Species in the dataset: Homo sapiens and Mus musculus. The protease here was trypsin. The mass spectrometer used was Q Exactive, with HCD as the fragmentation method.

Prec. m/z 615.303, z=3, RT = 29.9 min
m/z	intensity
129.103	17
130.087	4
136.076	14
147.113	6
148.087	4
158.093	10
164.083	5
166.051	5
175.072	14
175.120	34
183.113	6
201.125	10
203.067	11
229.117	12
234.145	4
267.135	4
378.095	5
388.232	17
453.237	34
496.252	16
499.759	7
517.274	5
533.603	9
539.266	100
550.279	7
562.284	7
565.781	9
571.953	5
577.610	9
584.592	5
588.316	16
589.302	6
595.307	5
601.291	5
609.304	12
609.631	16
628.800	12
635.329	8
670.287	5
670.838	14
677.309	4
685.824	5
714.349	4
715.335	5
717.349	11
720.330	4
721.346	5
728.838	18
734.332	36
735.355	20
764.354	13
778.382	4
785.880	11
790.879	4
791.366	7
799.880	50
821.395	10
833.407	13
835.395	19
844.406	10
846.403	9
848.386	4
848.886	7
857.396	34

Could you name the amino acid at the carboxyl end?
Arginine (R).

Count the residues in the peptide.
16 residues long.

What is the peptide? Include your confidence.
LDEEARQREEAEAAAR
Reliability: 99%

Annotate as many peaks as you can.
158.093 → y_1-NH3+
175.120 → y_1+
201.125 → a_2+
229.117 → b_2+
388.232 → y_4+
496.252 → y_13+++
499.759 → b_8++
517.274 → y_5+
539.266 → y_14+++
565.781 → y_10++
577.610 → y_15+++
588.316 → y_6+
609.304 → precursor-H2O+++
609.631 → precursor-NH3+++
628.800 → b_10++
635.329 → y_11-NH3++
670.838 → y_12-NH3++
714.349 → b_6+
717.349 → y_7+
720.330 → b_12-NH3++
728.838 → b_12++
735.355 → y_13-NH3++
764.354 → b_13++
790.879 → b_14-H2O++
791.366 → b_14-NH3++
799.880 → b_14++
835.395 → b_15++
846.403 → y_8+
857.396 → y_15-NH3++